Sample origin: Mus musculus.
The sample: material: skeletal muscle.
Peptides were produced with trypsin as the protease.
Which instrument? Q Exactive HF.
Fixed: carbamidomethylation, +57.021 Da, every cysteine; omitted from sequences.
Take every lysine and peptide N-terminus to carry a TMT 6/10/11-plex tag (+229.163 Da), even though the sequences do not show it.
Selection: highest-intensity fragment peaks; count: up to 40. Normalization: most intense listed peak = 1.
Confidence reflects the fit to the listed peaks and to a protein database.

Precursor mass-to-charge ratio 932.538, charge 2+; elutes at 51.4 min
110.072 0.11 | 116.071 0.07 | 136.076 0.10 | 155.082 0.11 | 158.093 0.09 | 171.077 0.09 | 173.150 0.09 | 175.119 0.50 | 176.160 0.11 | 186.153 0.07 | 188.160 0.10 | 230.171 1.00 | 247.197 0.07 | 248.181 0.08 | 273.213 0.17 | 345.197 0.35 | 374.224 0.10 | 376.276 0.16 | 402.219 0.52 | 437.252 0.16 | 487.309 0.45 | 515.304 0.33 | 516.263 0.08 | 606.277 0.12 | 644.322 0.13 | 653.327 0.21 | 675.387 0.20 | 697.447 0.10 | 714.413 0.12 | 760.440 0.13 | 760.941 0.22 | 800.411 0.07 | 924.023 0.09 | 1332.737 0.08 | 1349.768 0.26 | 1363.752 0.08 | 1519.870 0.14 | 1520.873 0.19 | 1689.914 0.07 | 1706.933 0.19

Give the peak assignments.
136.08 immonium Y, 158.09 y1-17, 175.12 y1, 230.17 whole tag, 345.20 b1, 374.22 a2, 402.22 b2, 437.25 y3, 487.31 a3, 515.30 b3, 653.33 y5, 675.39 y9(2+), 697.45 internal-PLKE, 714.41 b9(2+), 760.44 y11(2+), 760.94 y11(2+) isotope, 924.02 p-17(2+), 1332.74 y9-17, 1349.77 y9, 1519.87 y11, 1520.87 y11 isotope

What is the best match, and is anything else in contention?
DGLPLKESEYVR
Estimated confidence: 99%

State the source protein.
Titin (Ttn, A2ASS6), residues 29389 to 29400.

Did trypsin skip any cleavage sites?
1 skipped, after K6.

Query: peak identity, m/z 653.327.
The peak at m/z 653.327 is the ion y5, which here means the last 5 residues (SEYVR), charge 1+.